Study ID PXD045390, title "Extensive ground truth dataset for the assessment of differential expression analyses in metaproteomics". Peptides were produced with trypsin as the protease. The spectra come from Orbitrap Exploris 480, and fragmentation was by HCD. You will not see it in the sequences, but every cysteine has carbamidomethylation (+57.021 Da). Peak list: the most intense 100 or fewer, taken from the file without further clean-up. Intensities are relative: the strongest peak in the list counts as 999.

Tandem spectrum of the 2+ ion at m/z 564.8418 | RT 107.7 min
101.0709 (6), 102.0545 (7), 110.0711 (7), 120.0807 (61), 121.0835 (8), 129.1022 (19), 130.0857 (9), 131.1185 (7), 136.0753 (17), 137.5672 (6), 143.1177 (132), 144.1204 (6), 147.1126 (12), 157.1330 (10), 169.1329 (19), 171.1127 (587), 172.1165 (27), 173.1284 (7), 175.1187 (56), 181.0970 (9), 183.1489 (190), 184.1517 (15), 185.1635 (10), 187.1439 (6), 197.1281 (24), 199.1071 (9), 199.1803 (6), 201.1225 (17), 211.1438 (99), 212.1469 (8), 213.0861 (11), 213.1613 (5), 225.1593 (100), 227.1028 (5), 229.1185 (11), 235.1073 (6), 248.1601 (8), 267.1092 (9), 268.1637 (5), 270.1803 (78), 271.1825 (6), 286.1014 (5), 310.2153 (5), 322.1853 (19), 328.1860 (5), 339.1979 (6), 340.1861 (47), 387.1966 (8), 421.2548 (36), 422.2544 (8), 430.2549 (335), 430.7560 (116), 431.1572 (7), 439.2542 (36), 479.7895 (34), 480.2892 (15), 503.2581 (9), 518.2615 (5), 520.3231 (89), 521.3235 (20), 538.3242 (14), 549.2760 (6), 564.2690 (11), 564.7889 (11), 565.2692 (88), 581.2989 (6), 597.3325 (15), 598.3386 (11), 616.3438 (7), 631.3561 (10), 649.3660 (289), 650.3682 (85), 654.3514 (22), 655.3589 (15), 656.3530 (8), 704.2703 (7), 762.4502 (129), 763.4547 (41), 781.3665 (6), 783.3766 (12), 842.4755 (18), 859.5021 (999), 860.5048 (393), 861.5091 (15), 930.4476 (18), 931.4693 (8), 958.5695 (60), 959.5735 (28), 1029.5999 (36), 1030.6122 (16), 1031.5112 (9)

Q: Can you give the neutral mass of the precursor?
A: It is 1127.669 Da, since (m/z − 1.00728) × 2 gives that value.

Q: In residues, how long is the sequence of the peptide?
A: 10 residues in total.

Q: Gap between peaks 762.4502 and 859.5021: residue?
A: A difference of 97.0519 is observed; it matches proline (P), residue mass 97.0528.

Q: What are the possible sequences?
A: VAVPIEVVFR (99%)

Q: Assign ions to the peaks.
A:
immonium E 102.0545
immonium F 120.0807
immonium F isotope 121.0835
a2 143.1177
a2 isotope 144.1204
int VP-CO 169.1329
b2 171.1127
b2 isotope 172.1165
y1 175.1187
int PI-CO 183.1489
int PI-CO isotope 184.1517
int VP 197.1281
int EV-CO 201.1225
int PI 211.1438
int PI isotope 212.1469
int EV 229.1185
int AVP 268.1637
b3 270.1803
b3 isotope 271.1825
y2 322.1853
int EVV 328.1860
int PIE 340.1861
y3 421.2548
y3 isotope 422.2544
y7++ 430.2549
y7++ isotope 430.7560
int VPIE 439.2542
y8++ 479.7895
y8++ isotope 480.2892
y4 520.3231
y4 isotope 521.3235
int PIEVV 538.3242
y5-H2O 631.3561
y5 649.3660
y5 isotope 650.3682
y6 762.4502
y6 isotope 763.4547
y7-NH3 842.4755
y7 859.5021
y7 isotope 860.5048
y7 2nd isotope 861.5091
y8 958.5695
y8 isotope 959.5735
y9 1029.5999
y9 isotope 1030.6122
Further peaks fit a co-eluting peptide: LCPDM[+15.9949]AFAIGPLPDR (3+), giving y3 387.1966, y5 597.3325, y6 654.3514, b6 704.2703